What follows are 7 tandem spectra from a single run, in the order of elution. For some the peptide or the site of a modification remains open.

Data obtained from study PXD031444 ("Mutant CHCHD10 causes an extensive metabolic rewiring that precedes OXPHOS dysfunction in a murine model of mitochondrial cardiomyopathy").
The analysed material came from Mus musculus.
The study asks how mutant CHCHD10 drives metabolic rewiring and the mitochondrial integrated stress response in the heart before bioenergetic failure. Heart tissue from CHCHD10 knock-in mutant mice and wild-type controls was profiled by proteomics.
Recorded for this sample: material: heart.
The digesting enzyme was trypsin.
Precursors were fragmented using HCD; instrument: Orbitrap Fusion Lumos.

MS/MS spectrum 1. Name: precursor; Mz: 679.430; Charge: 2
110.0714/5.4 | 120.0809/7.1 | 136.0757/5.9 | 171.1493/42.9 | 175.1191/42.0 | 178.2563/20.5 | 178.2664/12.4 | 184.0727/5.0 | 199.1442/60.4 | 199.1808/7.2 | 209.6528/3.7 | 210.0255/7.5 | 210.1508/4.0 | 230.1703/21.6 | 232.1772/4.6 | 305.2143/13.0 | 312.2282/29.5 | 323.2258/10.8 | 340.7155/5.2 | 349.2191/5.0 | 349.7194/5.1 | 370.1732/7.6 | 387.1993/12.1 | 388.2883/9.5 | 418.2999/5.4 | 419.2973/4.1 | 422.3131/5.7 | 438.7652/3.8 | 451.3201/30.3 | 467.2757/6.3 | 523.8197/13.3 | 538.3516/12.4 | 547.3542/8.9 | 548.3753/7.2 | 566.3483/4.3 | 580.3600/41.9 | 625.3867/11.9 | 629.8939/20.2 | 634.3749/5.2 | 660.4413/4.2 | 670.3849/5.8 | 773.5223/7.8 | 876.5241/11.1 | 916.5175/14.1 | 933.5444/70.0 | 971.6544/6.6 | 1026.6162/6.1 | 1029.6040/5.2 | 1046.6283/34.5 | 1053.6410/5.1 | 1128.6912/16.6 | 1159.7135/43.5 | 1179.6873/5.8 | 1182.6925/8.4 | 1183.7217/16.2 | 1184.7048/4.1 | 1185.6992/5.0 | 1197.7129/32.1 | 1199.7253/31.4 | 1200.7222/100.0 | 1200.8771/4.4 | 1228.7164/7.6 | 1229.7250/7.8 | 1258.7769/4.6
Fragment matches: 175.1191 y1 +R | 387.1993 y3 +PD | 876.5241 y5 +GK[+304.2071] | 438.7652 y5^2 | 933.5444 y6 +G | 467.2757 y6^2 | 1046.6283 y7 +I | 523.8197 y7^2 | 1159.7135 y8 +L | 580.3600 y8^2 | 1258.7769 y9 +V | 629.8939 y9^2 | 199.1442 b2 +VV | 312.2282 b3 +L | 971.6544 b7 | 370.1732 y3-17 | 916.5175 y6-17 | 1029.6040 y7-17 | 171.1493 a2 | 547.3542 int(GGK[+304.2071]) | 660.4413 int(IGGK[+304.2071]) | 305.2143 whole tag
Sequences that fit: {"VVLIGGK[+304.2071]PDR": "secure, 99%"}
Elemental formula: C55[13C]7H109N15[15N]2O16; Monoisotopic mass: 1356.8414 Da; Residues the ladder does not order: G6-K7, P8-D9

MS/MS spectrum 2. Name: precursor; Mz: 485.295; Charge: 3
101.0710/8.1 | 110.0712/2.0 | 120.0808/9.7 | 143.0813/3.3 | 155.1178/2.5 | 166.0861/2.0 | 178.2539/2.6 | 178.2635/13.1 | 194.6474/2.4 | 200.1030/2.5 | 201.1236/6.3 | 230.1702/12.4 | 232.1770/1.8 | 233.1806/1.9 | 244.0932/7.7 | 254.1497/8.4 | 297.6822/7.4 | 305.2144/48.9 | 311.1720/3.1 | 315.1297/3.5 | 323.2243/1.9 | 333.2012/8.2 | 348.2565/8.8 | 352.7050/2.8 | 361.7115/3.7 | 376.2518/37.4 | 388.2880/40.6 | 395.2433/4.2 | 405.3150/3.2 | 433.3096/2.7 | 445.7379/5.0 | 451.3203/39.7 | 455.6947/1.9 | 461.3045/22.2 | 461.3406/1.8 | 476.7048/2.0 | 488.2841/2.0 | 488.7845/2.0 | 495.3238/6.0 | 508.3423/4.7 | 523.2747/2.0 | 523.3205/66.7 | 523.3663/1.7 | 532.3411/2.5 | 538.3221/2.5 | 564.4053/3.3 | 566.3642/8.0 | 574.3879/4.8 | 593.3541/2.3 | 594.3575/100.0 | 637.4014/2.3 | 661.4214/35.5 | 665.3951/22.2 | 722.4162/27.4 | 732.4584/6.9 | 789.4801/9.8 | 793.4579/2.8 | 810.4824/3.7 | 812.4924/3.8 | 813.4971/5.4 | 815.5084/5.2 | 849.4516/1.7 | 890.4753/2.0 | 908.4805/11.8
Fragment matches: 451.3203 y1 +K[+304.2071] | 564.4053 y2 +I | 661.4214 y3 +D[-18.0106] | 732.4584 y4 +A | 789.4801 y5 +G | 395.2433 y5^2 | 376.2518 b1 +[+304.2071]-A | 523.3205 b2 +F | 594.3575 b3 +A | 665.3951 b4 +A | 722.4162 b5 +G | 793.4579 b6 +A | 890.4753 b7 +D[-18.0106] | 433.3096 y1-18 | 348.2565 a1 | 495.3238 a2 | 566.3642 a3 | 637.4014 a4 | 143.0813 int(AA) | 200.1030 int(AAG) | 120.0808 immonium F | 305.2144 whole tag
Sequences that fit: {"[+304.2071]-AFAAGAD[-18.0106]IK[+304.2071]": "probable, 90%"}
Elemental formula: C55[13C]14H110N12[15N]4O17; Monoisotopic mass: 1452.8586 Da; Residues the ladder does not order: none

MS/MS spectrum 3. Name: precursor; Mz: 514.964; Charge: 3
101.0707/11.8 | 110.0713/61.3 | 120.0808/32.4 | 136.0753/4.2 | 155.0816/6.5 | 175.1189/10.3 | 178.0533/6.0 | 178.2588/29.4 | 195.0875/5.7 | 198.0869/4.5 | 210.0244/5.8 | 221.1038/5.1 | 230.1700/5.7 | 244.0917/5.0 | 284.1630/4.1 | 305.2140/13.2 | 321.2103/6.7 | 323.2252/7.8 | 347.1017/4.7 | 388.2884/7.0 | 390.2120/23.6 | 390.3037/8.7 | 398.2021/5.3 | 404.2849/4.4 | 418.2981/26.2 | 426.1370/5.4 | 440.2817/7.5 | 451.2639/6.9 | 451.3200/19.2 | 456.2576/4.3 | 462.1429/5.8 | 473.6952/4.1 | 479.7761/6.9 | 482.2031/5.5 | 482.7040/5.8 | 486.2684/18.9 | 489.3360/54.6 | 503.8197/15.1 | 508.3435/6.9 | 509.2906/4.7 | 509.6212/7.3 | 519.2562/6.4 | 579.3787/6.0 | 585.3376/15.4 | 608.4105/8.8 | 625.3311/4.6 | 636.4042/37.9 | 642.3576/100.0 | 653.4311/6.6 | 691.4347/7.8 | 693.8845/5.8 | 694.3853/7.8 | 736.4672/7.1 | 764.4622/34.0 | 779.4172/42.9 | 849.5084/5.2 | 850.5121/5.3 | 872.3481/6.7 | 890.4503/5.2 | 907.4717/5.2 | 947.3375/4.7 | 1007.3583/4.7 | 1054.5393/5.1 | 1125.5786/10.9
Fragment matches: 175.1189 y1 +R | 486.2684 y4 +TD[-18.0106]L | 585.3376 y5 +V | 642.3576 y6 +G | 779.4172 y7 +H | 390.2120 y7^2 | 907.4717 y8 +Q | 1054.5393 y9 +F | 1125.5786 y10 +A | 418.2981 b1 +[+304.2071]-I | 489.3360 b2 +A | 636.4042 b3 +F | 764.4622 b4 +Q | 451.2639 b5^2 +H | 479.7761 b6^2 +G | 284.1630 y5-18^2 | 625.3311 y6-17 | 890.4503 y8-17 | 390.3037 a1 | 608.4105 a3 | 736.4672 a4 | 509.2906 p-17^3 | 195.0875 int(HG) | 101.0707 immonium Q | 110.0713 immonium H | 120.0808 immonium F | 305.2140 whole tag | 509.6212 p-17^3+i
Sequences that fit: {"[+304.2071]-IAFQHGVTD[-18.0106]LR": "uncertain, 55%", "[+304.2071]-IAFQHGVT[-18.0106]DLR": "outside chance, 35%"}
The site of the modification is ambiguous.

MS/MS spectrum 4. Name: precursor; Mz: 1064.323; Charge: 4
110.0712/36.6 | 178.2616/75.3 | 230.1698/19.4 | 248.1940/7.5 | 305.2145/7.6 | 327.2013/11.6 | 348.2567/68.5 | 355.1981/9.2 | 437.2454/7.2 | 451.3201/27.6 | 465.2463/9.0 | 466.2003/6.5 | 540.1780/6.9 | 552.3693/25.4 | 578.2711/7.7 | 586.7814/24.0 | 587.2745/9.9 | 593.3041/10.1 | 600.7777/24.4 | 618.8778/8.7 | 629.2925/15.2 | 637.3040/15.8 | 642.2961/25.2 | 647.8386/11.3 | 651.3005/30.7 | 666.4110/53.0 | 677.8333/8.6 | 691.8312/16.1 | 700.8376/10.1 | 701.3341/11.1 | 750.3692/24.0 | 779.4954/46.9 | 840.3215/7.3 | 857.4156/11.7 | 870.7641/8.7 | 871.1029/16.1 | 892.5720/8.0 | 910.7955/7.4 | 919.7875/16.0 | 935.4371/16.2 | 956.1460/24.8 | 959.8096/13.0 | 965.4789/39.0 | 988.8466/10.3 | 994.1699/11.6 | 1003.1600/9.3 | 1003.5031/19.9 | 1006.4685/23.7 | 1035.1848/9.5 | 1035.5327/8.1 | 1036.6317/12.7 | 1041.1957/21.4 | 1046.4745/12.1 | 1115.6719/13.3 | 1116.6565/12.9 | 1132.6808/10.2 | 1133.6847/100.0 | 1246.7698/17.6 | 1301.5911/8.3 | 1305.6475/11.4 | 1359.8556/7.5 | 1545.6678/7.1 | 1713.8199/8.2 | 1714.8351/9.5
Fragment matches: 451.3201 y1 +K[+304.2071] | 552.3693 y2 +T | 666.4110 y3 +N | 779.4954 y4 +I | 892.5720 y5 +I | 1036.6317 y7 +SG | 1133.6847 y8 +P | 1246.7698 y9 +L | 1359.8556 y10 +L | 465.2463 b1 +[+304.2071]-C[+57.0215] | 593.3041 b2 +Q | 935.4371 b6 | 1006.4685 b7 +A | 600.7777 b9^2 +GH | 1301.5911 b10 +T | 651.3005 b10^2 | 700.8376 b11^2 +V | 750.3692 b12^2 +V | 1713.8199 b14 +VD | 857.4156 b14^2 | 1305.6475 b19^2 | 870.7641 b19^3 | 919.7875 b20^3 +F | 965.4789 b21^3 +H | 1003.1600 b22^3 +L | 1115.6719 y8-18 | 1116.6565 y8-17 | 1046.4745 b8-17 | 642.2961 b10-18^2 | 691.8312 b11-18^2 | 437.2454 a1 | 355.1981 int(LPSG) | 110.0712 immonium H | 305.2145 whole tag | 701.3341 b11^2+i | 871.1029 b19^3+i | 1003.5031 b22^3+i | 1714.8351 b14+i
Sequences that fit: {"[+304.2071]-C[+57.0215]QGGNNAGHTVVVDGK[+304.2071]EYDFHLLPSGIINTK[+304.2071] via the M+1 peak": "secure, 99%"}
Elemental formula: C169[13C]21H301N45[15N]6O56S; Monoisotopic mass: 4252.2521 Da; Residues the ladder does not order: G3-N6, G8-H9, V13-D14, G15-D19, S25-G26

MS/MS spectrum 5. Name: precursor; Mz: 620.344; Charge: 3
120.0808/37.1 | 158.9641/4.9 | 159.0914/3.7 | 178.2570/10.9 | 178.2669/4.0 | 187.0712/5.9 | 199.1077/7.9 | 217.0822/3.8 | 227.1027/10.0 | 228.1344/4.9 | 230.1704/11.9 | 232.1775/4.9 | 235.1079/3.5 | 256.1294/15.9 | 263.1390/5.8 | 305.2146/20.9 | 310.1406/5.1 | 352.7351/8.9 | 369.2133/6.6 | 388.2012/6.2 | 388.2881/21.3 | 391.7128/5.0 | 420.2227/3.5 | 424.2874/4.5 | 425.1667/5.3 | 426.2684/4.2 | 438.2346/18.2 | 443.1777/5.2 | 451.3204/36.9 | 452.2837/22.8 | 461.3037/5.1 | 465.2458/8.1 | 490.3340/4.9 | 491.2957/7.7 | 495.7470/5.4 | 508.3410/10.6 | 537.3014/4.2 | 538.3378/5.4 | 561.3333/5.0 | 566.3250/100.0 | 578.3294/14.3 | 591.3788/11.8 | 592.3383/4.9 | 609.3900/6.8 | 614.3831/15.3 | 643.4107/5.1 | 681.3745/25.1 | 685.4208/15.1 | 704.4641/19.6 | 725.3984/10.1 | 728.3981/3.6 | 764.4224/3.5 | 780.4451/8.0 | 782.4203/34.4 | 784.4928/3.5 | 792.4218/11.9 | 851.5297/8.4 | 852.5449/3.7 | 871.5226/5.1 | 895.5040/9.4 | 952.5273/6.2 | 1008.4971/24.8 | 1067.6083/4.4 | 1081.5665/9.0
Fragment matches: 451.3204 y1 +K[+304.2071] | 508.3410 y2 +G | 591.3788 y3 +T[-18.0106] | 704.4641 y4 +L | 352.7351 y4^2 | 851.5297 y5 +F | 426.2684 y5^2 | 1067.6083 y7 +TD | 452.2837 b1 +[+304.2071]-F | 566.3250 b2 +N | 792.4218 b4 +PE | 1008.4971 b6 +TD | 490.3340 y2-18 | 424.2874 a1 | 764.4224 a4 | 199.1077 int(PE-28) | 217.0822 int(TD) | 227.1027 int(PE) | 443.1777 int(PETD) | 120.0808 immonium F | 305.2146 whole tag
Sequences that fit: {"[+304.2071]-FNPETDFLT[-18.0106]GK[+304.2071]": "favoured, 70%"}

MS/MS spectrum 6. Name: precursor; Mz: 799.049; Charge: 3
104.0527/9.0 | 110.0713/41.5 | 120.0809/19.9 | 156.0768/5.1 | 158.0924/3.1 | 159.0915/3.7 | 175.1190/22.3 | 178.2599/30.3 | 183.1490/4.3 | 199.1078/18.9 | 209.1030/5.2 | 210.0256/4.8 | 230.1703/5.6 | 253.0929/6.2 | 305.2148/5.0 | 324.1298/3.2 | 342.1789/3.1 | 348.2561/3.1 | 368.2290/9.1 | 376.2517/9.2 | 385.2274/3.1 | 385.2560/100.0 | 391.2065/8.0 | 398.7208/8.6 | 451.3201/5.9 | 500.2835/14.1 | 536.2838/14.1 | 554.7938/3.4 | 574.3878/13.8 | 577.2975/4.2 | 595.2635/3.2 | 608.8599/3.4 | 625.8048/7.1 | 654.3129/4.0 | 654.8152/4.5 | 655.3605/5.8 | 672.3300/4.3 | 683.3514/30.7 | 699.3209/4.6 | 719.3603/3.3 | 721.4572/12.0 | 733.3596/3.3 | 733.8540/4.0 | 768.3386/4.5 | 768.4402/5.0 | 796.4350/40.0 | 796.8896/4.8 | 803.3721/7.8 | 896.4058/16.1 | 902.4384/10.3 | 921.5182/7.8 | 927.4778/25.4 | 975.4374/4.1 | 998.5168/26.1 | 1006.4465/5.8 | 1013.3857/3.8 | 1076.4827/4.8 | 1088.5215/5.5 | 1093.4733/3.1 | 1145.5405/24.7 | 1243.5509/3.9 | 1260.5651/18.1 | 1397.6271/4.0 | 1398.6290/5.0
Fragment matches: 175.1190 y1 +R | 385.2560 y3 +PL | 500.2835 y4 +D | 672.3300 y6 +GD | 803.3721 y7 +M | 902.4384 y8 +V | 1088.5215 y9 +W | 1145.5405 y10 +G | 1260.5651 y11 +N[+0.9840] | 1397.6271 y12 +H | 699.3209 y12^2 | 376.2517 b1 +[+304.2071]-A | 536.2838 b2 +C[+57.0215] | 683.3514 b3 +F | 796.4350 b4 +L | 927.4778 b5 +M | 998.5168 b6 +A | 625.8048 b8^2 +HN[+0.9840] | 654.3129 b9^2 +G | 796.8896 b11^2 +WV | 158.0924 y1-17 | 368.2290 y3-17 | 1243.5509 y11-17 | 348.2561 a1 | 655.3605 a3 | 768.4402 a4 | 209.1030 int(AH) | 253.0929 int(HN[+0.9840]) | 324.1298 int(AHN[+0.9840]) | 104.0527 immonium M | 110.0713 immonium H | 120.0809 immonium F | 159.0915 immonium W | 305.2148 whole tag | 654.8152 b9^2+i | 1398.6290 y12+i
Sequences that fit: {"[+304.2071]-AC[+57.0215]FLMAHN[+0.9840]GWVMGDDPLR": "secure, 99%"}
Elemental formula: C99[13C]7H160N26[15N]2O29S3; Monoisotopic mass: 2394.1244 Da; Residues the ladder does not order: G13-D14, P16-L17

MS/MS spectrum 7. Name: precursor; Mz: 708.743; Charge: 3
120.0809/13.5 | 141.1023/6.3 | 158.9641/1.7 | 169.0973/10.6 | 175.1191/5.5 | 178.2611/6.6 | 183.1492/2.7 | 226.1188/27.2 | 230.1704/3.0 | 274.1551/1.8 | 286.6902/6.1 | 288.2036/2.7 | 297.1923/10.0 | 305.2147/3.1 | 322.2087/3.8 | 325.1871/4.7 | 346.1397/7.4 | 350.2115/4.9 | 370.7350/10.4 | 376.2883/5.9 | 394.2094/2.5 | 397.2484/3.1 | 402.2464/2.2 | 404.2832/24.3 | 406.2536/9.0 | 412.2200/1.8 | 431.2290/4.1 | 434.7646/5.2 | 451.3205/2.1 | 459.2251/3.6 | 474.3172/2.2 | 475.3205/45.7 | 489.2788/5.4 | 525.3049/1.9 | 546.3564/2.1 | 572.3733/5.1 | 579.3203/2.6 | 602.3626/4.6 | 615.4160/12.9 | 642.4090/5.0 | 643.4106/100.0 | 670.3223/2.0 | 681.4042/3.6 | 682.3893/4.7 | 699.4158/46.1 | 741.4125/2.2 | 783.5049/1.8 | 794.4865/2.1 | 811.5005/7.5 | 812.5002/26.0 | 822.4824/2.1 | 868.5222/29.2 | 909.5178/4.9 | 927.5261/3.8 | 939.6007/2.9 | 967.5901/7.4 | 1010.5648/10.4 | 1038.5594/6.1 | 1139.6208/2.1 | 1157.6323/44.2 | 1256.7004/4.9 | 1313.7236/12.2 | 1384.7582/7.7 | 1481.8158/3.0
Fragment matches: 175.1191 y1 +R | 288.2036 y2 +I | 402.2464 y3 +N | 489.2788 y4 +S | 602.3626 y5 +I | 699.4158 y6 +P | 350.2115 y6^2 | 812.5002 y7 +I | 927.5261 y8 +D | 1010.5648 y9 +T[-18.0106] | 1157.6323 y10 +F | 579.3203 y10^2 | 1256.7004 y11 +V | 1313.7236 y12 +G | 1384.7582 y13 +A | 1481.8158 y14 +P | 741.4125 y14^2 | 404.2832 b1 +[+304.2071]-V | 475.3205 b2 +A | 572.3733 b3 +P | 643.4106 b4 +A | 811.5005 b6 +PA | 868.5222 b7 +G | 967.5901 b8 +V | 681.4042 y6-18 | 682.3893 y6-17 | 794.4865 y7-18 | 909.5178 y8-18 | 1139.6208 y10-18 | 376.2883 a1 | 615.4160 a4 | 783.5049 a6 | 939.6007 a8 | 141.1023 int(AP-28) | 169.0973 int(AP) | 226.1188 int(PAG) | 325.1871 int(PAGV) | 346.1397 int(FT[-18.0106]D) | 394.2094 int(PAPAG) | 412.2200 int(PISN) | 459.2251 int(FT[-18.0106]DI) | 525.3049 int(PISNI) | 120.0809 immonium F | 305.2147 whole tag
Sequences that fit: {"[+304.2071]-VAPAPAGVFT[-18.0106]DIPISNIR": "uncertain, 50%", "[+304.2071]-VAPAPAGVFTD[-18.0106]IPISNIR": "uncertain, 40%"}
The site of the modification is ambiguous.